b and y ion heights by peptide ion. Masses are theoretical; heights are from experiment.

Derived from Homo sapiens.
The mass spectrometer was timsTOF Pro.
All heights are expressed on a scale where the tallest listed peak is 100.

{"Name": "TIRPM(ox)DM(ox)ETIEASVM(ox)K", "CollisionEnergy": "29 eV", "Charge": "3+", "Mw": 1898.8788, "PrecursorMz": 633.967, "masses": [294.148, 365.681, 371.240, 393.217, 439.199, 480.249, 503.720, 551.286, 554.244, 610.786, 615.328, 675.307, 680.328, 730.355, 765.330, 793.412, 843.381, 894.460, 1006.433, 1107.481, 1220.565], "heights": [34, 68, 41, 30, 28, 85, 76, 48, 87, 56, 44, 29, 100, 26, 93, 51, 76, 45, 29, 30, 24], "annotation": ["y(2)", "b(6)++", "b(3)", "y(3)", "b(7)++", "y(4)", "b(8)++", "y(5)", "b(9)++", "b(10)++", "b(5)", "b(11)++", "y(6)", "b(6)", "y(13)++", "y(7)", "y(14)++", "y(8)", "b(8)", "b(9)", "b(10)"]}

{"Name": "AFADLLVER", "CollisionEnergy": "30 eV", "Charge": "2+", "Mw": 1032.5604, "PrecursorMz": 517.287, "masses": [304.162, 403.230, 405.177, 516.314, 629.398, 744.425, 815.462], "heights": [39, 53, 37, 30, 18, 34, 100], "annotation": ["y(2)", "y(3)", "b(4)", "y(4)", "y(5)", "y(6)", "y(7)"]}

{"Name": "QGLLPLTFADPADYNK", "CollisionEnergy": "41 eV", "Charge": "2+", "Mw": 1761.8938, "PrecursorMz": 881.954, "masses": [261.156, 299.171, 412.255, 424.219, 509.308, 539.246, 610.283, 622.392, 707.336, 723.440, 822.363, 870.508, 893.400, 941.545, 1040.468, 1056.572, 1141.516, 1153.625, 1254.600, 1351.653, 1464.737], "heights": [8, 100, 16, 12, 7, 10, 11, 10, 32, 20, 11, 4, 9, 10, 6, 6, 9, 2, 4, 15, 9], "annotation": ["y(2)", "b(3)", "b(4)", "y(3)", "b(5)", "y(4)", "y(5)", "b(6)", "y(6)", "b(7)", "y(7)", "b(8)", "y(8)", "b(9)", "y(9)", "b(10)", "y(10)", "b(11)", "y(11)", "y(12)", "y(13)"]}

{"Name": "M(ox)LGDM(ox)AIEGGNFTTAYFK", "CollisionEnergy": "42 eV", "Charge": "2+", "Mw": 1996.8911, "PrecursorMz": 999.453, "masses": [294.181, 318.148, 433.175, 457.245, 528.282, 580.211, 629.329, 651.248, 730.377, 764.332, 877.445, 893.374, 950.396, 991.488, 1048.510, 1105.531, 1234.574, 1347.658, 1541.661], "heights": [52, 7, 50, 44, 41, 42, 41, 25, 7, 100, 18, 37, 35, 41, 26, 33, 44, 48, 33], "annotation": ["y(2)", "b(3)", "b(4)", "y(3)", "y(4)", "b(5)", "y(5)", "b(6)", "y(6)", "b(7)", "y(7)", "b(8)", "b(9)", "y(8)", "y(9)", "y(10)", "y(11)", "y(12)", "b(15)"]}

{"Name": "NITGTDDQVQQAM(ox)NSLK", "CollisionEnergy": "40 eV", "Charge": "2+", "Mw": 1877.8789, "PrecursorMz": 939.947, "masses": [228.134, 260.197, 329.182, 386.203, 461.272, 487.251, 602.278, 608.307, 679.344, 717.305, 807.403, 845.364, 935.461, 944.432, 1034.530, 1162.589], "heights": [71, 67, 52, 13, 65, 27, 24, 43, 38, 55, 46, 47, 79, 100, 45, 13], "annotation": ["b(2)", "y(2)", "b(3)", "b(4)", "y(4)", "b(5)", "b(6)", "y(5)", "y(6)", "b(7)", "y(7)", "b(8)", "y(8)", "b(9)", "y(9)", "y(10)"]}

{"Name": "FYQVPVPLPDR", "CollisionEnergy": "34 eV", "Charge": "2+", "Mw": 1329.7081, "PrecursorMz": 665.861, "masses": [311.139, 387.199, 439.198, 500.283, 538.266, 597.336, 696.404, 734.387, 793.457, 892.525, 1020.584], "heights": [59, 31, 58, 67, 24, 45, 30, 32, 100, 28, 37], "annotation": ["b(2)", "y(3)", "b(3)", "y(4)", "b(4)", "y(5)", "y(6)", "b(6)", "y(7)", "y(8)", "y(9)"]}

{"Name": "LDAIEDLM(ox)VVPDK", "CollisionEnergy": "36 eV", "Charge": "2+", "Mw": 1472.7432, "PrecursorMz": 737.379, "masses": [229.118, 300.155, 359.193, 413.239, 458.261, 542.282, 557.329, 657.309, 704.365, 770.393, 817.449, 917.428, 932.476, 1016.497, 1061.518, 1115.565, 1174.602, 1360.667], "heights": [22, 43, 100, 11, 29, 9, 23, 18, 12, 20, 12, 21, 7, 8, 41, 7, 15, 4], "annotation": ["b(2)", "b(3)", "y(3)", "b(4)", "y(4)", "b(5)", "y(5)", "b(6)", "y(6)", "b(7)", "y(7)", "b(8)", "y(8)", "b(9)", "y(9)", "b(10)", "y(10)", "y(12)"]}

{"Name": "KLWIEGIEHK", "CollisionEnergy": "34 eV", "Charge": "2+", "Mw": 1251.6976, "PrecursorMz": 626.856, "masses": [284.172, 413.214, 428.266, 541.350, 583.320, 712.362, 825.446, 969.540, 1011.526, 1106.599, 1124.610], "heights": [24, 50, 100, 44, 36, 9, 45, 10, 39, 48, 25], "annotation": ["y(2)", "y(3)", "b(3)", "b(4)", "y(5)", "y(6)", "y(7)", "b(8)", "y(8)", "b(9)", "y(9)"]}

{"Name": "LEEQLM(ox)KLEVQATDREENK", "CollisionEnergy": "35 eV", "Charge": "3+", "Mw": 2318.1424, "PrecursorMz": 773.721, "masses": [243.134, 261.156, 338.175, 372.177, 390.198, 444.728, 446.212, 481.731, 500.235, 501.270, 519.241, 545.760, 565.792, 595.294, 613.319, 615.326, 659.815, 675.342, 679.355, 714.874, 716.357, 760.355, 780.405, 790.369, 822.911, 853.923, 888.450, 891.417, 910.465, 962.454, 965.483, 974.494, 1001.534, 1030.004, 1039.015, 1087.026, 1090.512, 1103.536, 1130.576, 1189.581, 1229.645, 1318.623, 1559.802], "heights": [39, 28, 32, 40, 4, 16, 31, 19, 29, 41, 16, 70, 43, 100, 41, 39, 24, 13, 10, 20, 19, 22, 31, 18, 19, 31, 19, 48, 22, 27, 20, 22, 4, 43, 44, 18, 33, 34, 21, 7, 11, 19, 15], "annotation": ["b(2)", "y(2)", "y(5)++", "b(3)", "y(3)", "b(7)++", "y(7)++", "y(8)++", "b(4)", "b(8)++", "y(4)", "y(9)++", "b(9)++", "y(10)++", "b(5)", "b(10)++", "y(11)++", "y(5)", "b(11)++", "b(12)++", "y(12)++", "b(6)", "y(13)++", "y(6)", "b(14)++", "y(14)++", "b(7)", "y(7)", "y(15)++", "y(8)", "b(16)++", "y(16)++", "b(8)", "b(17)++", "y(17)++", "b(18)++", "y(9)", "y(18)++", "b(9)", "y(10)", "b(10)", "y(11)", "y(13)"]}

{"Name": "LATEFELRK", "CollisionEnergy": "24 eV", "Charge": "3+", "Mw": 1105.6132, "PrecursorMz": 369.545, "masses": [416.298, 461.753, 545.341, 692.409, 821.452, 922.499], "heights": [91, 100, 94, 52, 43, 34], "annotation": ["y(3)", "y(7)++", "y(4)", "y(5)", "y(6)", "y(7)"]}

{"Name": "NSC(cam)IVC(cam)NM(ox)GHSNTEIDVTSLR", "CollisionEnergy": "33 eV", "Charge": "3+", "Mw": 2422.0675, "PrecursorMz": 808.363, "masses": [362.113, 466.756, 475.197, 476.283, 574.265, 575.351, 617.817, 690.378, 714.857, 734.296, 746.292, 803.462, 845.397, 925.412, 932.505, 974.946, 1024.927, 1031.488, 1111.504, 1155.020, 1234.627], "heights": [56, 46, 30, 16, 41, 26, 51, 35, 36, 15, 43, 20, 40, 43, 15, 100, 30, 35, 21, 24, 25], "annotation": ["b(3)", "y(8)++", "b(4)", "y(4)", "b(5)", "y(5)", "y(11)++", "y(6)", "y(13)++", "b(6)", "b(13)++", "y(7)", "y(15)++", "y(16)++", "y(8)", "y(17)++", "b(18)++", "y(18)++", "y(19)++", "y(20)++", "y(11)"]}

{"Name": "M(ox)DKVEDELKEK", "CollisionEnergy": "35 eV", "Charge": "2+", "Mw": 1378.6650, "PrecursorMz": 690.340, "masses": [263.070, 276.155, 391.165, 404.250, 490.233, 517.334, 619.276, 646.377, 734.303, 761.404, 863.345, 890.447, 976.429, 989.515, 1104.524, 1117.610, 1233.567], "heights": [67, 63, 57, 66, 88, 100, 21, 73, 79, 54, 44, 30, 16, 80, 77, 33, 34], "annotation": ["b(2)", "y(2)", "b(3)", "y(3)", "b(4)", "y(4)", "b(5)", "y(5)", "b(6)", "y(6)", "b(7)", "y(7)", "b(8)", "y(8)", "b(9)", "y(9)", "b(10)"]}

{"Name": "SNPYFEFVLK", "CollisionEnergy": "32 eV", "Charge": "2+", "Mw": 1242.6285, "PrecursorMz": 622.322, "masses": [202.082, 260.197, 359.265, 462.198, 506.334, 635.376, 782.445, 945.508, 1042.561], "heights": [21, 43, 37, 67, 35, 100, 83, 22, 57], "annotation": ["b(2)", "y(2)", "y(3)", "b(4)", "y(4)", "y(5)", "y(6)", "y(7)", "y(8)"]}

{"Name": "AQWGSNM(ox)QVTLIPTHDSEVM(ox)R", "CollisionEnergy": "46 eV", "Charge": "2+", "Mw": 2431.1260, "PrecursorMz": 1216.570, "masses": [421.223, 637.297, 644.279, 752.324, 791.314, 889.383, 919.373, 1018.441, 1087.484, 1200.568, 1232.573, 1313.652, 1345.657, 1414.699], "heights": [66, 28, 19, 44, 34, 100, 9, 34, 40, 19, 9, 29, 22, 54], "annotation": ["y(3)", "y(5)", "b(6)", "y(6)", "b(7)", "y(7)", "b(8)", "b(9)", "y(9)", "y(10)", "b(11)", "y(11)", "b(12)", "y(12)"]}